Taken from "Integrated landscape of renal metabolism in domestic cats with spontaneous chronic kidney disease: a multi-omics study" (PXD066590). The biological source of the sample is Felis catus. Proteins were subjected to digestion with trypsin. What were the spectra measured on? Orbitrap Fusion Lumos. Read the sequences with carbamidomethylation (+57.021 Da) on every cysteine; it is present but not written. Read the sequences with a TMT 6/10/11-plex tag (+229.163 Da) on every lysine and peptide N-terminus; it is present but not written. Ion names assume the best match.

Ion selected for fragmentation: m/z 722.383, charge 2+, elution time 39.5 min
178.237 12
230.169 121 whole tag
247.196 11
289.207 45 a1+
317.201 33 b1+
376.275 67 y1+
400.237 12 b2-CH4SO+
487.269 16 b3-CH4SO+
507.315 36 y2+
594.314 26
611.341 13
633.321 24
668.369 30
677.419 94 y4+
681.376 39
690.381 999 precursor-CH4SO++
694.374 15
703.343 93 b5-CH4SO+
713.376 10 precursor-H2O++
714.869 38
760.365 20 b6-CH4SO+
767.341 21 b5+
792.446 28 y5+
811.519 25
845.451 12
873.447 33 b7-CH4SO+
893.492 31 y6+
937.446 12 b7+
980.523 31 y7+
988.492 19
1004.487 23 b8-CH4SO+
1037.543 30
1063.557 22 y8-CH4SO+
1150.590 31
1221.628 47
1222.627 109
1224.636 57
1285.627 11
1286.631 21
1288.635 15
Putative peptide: SM[+15.9949]STDGLMK - 0.99
Modified residues: oxidation on M2
Monoisotopic mass: 1442.7515 Da
Share of listed intensity explained: 75%
Cleavages seen: 7 of 8
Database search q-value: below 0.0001
From protein: Citrate synthase (CS, A0ABI7ZYG6)
Protein's organism: Felis catus
Observed mass: 1442.751 Da
Order not shown by the fragments: G6-L7